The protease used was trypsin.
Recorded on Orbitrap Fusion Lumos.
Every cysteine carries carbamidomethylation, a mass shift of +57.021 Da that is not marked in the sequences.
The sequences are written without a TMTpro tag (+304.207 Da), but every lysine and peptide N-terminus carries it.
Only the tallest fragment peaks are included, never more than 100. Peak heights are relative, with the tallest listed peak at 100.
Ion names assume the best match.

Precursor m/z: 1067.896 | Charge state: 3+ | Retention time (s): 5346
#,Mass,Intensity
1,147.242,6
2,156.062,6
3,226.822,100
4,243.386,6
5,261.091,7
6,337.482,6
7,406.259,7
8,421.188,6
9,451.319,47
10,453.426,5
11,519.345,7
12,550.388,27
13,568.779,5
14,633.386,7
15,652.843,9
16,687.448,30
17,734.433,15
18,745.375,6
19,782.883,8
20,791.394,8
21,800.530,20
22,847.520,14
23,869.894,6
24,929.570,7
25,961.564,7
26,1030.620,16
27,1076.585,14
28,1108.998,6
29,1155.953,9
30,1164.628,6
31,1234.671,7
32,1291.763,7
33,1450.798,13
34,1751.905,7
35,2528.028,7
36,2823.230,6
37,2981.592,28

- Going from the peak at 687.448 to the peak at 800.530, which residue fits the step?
  The observed gap, 113.082, agrees with the residue mass of leucine or isoleucine (L/I), 113.084.

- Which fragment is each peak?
  261.091: int. ME, 406.259: b(1), 421.188: int. CFL, 451.319: y(1), 519.345: b(2), 550.388: y(2), 633.386: b(3), 687.448: y(3), 734.433: b(4), 800.530: y(4), 847.520: b(5), 929.570: y(5), 961.564: b(6), 1030.620: y(6), 1076.585: b(7), 1234.671: b(9), 1450.798: y(9)

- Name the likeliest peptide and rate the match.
  TINTLNDTGSMEAVCFLTELHVK, probability 99%

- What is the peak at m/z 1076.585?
  m/z 1076.585 is b(7): the first 7 residues (TINTLND), charge 1+.

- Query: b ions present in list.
  b1, b2, b3, b4, b5, b6, b7 and b9.

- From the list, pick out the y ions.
  y1, y2, y3, y4, y5, y6 and y9.

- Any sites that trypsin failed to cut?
  No site was missed.